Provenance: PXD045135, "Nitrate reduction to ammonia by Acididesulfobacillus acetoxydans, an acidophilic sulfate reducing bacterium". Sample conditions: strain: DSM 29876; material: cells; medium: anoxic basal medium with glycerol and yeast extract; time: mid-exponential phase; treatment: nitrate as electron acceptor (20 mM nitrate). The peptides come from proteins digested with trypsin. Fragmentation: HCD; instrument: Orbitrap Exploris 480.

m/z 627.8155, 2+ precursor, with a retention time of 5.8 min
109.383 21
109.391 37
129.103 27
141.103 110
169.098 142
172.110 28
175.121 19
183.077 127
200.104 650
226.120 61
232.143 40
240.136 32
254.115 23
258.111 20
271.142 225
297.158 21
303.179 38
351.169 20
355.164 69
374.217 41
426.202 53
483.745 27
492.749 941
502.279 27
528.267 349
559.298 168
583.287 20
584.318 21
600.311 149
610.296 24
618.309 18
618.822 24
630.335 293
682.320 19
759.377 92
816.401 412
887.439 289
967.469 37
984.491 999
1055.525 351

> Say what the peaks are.
175.121  y(1)
232.143  y(2)
303.179  y(3)
374.217  y(4)
502.279  y(5)
559.298  y(6)
630.335  y(7)
759.377  y(8)
816.401  y(9)
887.439  y(10)
984.491  y(11)
492.749  y(11)^2
1055.525  y(12)
528.267  y(12)^2
200.104  b(2)
271.142  b(3)
967.469  y(11)-17
483.745  y(11)-18^2
583.287  y(13)-18^2
183.077  b(2)-17
254.115  b(3)-17
351.169  b(4)-17
172.110  a(2)
141.103  int(AP-28)
169.098  int(AP)
226.120  int(PAG)
240.136  int(APA)
258.111  int(AGE)
297.158  int(QAP)
355.164  int(PAGE)
426.202  int(PAGEA)

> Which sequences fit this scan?
AQAPAGEAGQAAGR (very high, 99%)

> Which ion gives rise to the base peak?
The m/z 984.491 peak is y(11), meaning the last 11 residues (PAGEAGQAAGR), charge 1+.